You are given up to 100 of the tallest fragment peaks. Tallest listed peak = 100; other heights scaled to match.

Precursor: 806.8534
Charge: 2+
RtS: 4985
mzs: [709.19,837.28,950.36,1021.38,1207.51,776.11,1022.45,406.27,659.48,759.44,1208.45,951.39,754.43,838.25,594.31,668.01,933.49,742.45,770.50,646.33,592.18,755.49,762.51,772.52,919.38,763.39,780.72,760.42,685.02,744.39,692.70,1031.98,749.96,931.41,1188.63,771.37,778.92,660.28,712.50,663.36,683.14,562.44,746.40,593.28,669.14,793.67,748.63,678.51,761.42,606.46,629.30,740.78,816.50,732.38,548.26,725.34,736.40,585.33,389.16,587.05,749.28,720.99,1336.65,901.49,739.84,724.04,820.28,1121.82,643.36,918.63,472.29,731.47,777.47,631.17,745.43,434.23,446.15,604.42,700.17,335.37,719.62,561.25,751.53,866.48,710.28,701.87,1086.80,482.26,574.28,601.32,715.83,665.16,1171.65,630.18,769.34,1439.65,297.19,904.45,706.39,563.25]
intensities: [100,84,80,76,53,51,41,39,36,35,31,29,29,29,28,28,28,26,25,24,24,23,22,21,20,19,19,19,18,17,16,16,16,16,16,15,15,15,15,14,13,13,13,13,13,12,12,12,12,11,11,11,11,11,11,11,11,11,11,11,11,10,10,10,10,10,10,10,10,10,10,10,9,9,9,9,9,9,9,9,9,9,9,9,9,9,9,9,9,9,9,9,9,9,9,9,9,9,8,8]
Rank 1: NYQWALQDC(+57.02)VC(+57.02)R (0.99)
Monoisotopic mass: 1611.6922 Da
Explained intensity: 41%
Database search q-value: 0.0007
Species: Drosophila melanogaster
Precursor neutral mass: 1611.692 Da
Fragment annotation: y3 +VC(+57.02)R 434.23 | y4 +C(+57.02) 594.31 | y5 +D 709.19 | y6 +Q 837.28 | y7 +L 950.36 | y8 +A 1021.38 | y9 +W 1207.51 | y9++ 604.42 | y11++ +YQ 749.96 | b3 +NYQ 406.27 | b4 +W 592.18 | b5 +A 663.36 | b7 +LQ 904.45 | y6-NH3 820.28 | y10-H2O++ 659.48 | b3-NH3 389.16 | b4-H2O 574.28 | y5 isotope 710.28 | y6 isotope 838.25 | y7 isotope 951.39 | y8 isotope 1022.45 | y9 isotope 1208.45

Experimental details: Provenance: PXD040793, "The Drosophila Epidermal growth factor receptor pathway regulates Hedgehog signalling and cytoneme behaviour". Species: Drosophila melanogaster. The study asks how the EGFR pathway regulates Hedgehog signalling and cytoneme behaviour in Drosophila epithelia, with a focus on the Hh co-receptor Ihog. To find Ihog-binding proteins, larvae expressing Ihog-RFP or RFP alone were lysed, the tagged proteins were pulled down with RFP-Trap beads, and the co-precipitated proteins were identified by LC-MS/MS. Experimental condition: material: whole larvae; genotype: act-Gal4, Gal80ts > UAS-Ihog-RFP; treatment: RFP-Trap pull-down of Ihog-RFP; time: 18 h transgene expression; extract: RFP-Trap immunoprecipitate. Proteins were cut into peptides with trypsin. The peptide ions were fragmented by CID; the mass spectrometer was LTQ Orbitrap Velos. Fragments were measured at unit resolution, so match them within 0.5 m/z.